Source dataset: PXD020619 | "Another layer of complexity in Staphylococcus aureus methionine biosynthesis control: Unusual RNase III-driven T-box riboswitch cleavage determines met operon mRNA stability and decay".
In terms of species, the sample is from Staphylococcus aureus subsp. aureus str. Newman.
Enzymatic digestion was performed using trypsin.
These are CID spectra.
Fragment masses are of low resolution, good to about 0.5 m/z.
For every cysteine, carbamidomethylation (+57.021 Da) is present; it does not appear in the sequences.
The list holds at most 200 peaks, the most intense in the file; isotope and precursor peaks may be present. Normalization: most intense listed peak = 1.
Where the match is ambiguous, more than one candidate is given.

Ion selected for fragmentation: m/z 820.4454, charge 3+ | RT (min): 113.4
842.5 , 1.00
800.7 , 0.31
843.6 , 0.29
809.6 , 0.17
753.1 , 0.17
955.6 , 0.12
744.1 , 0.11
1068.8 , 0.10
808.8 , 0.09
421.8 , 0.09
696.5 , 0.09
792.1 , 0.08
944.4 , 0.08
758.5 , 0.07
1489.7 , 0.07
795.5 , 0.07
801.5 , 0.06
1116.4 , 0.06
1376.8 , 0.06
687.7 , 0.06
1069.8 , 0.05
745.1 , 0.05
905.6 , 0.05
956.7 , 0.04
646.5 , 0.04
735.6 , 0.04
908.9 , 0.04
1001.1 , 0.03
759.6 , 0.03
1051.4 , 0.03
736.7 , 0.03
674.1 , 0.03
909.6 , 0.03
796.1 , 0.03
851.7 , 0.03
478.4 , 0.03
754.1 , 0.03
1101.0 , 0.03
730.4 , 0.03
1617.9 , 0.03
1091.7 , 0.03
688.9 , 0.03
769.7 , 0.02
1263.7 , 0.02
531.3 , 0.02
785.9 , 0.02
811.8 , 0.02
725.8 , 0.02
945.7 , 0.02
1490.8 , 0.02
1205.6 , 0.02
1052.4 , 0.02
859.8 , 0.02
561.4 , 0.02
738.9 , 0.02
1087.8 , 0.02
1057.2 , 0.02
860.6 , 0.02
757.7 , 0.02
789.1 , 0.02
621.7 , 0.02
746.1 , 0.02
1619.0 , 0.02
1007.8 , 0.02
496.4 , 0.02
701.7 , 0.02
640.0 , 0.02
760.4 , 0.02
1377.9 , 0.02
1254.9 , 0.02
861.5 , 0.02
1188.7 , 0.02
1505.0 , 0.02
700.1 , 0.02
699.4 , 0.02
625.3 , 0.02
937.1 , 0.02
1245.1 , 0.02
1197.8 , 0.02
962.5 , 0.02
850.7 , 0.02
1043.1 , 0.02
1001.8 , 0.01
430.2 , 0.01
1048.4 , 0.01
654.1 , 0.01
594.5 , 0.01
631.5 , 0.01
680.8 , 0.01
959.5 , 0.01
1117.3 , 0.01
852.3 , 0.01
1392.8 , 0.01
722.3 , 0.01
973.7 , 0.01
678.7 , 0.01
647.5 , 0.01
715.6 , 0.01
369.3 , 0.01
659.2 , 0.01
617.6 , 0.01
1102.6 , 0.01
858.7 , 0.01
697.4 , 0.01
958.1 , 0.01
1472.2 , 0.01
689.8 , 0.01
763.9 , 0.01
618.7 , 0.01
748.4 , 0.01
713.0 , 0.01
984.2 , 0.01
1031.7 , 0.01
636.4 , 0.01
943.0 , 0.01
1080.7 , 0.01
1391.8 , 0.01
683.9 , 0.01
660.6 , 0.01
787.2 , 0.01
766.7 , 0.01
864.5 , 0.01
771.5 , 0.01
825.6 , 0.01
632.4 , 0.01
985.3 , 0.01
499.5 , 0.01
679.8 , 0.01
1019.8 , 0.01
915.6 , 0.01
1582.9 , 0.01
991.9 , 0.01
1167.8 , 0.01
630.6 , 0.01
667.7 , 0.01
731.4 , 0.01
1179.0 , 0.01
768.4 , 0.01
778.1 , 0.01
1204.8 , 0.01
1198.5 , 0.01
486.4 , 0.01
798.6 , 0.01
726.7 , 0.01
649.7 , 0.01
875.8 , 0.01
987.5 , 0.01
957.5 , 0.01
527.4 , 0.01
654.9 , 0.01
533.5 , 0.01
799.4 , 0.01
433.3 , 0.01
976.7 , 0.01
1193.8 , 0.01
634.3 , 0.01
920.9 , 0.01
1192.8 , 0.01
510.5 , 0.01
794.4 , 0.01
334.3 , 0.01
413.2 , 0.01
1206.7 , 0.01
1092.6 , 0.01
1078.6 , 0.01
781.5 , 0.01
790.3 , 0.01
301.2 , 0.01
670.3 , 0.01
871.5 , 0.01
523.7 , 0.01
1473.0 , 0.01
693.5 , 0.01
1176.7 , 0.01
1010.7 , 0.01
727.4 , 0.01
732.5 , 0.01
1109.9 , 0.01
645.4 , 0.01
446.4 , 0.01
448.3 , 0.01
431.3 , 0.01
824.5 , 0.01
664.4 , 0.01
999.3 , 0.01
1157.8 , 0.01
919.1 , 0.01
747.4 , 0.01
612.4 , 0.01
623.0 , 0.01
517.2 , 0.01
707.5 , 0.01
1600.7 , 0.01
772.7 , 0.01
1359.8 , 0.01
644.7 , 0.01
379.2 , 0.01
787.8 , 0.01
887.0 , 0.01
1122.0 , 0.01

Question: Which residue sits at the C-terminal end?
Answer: Lysine [K].

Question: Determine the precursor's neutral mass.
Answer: Using (m/z − 1.00728) × 3, the mass is 2458.314 Da.

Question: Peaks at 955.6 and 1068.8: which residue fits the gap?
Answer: The difference is 113.2, which corresponds to leucine or isoleucine (L/I), residue mass 113.1.

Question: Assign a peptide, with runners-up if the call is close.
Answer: KIGMTQVFGENGELIPVTVVEAK
Confidence: 99%

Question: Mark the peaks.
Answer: 646.5 (y6), 842.5 (y8), 421.8 (y8(2+)), 955.6 (y9), 478.4 (y9(2+)), 1068.8 (y10), 851.7 (y16(2+)), 531.3 (b5), 758.5 (b7), 905.6 (b8), 1091.7 (b10), 1205.6 (b11), 696.5 (b13(2+)), 753.1 (b14(2+)), 1617.9 (b15), 809.6 (b15(2+)), 744.1 (b14-H2O(2+)), 800.7 (b15-H2O(2+)), 647.5 (y6+i), 759.6 (b7+i), 843.6 (y8+i), 956.7 (y9+i), 1069.8 (y10+i), 1092.6 (b10+i), 1206.7 (b11+i), 1619.0 (b15+i)

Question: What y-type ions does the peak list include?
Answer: y6, y8, y9, y10 and y16.

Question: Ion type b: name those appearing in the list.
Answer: b5, b7, b8, b10, b11, b13, b14 and b15.

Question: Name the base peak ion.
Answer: The annotation at m/z 842.5 is y8, which stands for the last 8 residues (PVTVVEAK), charge 1+.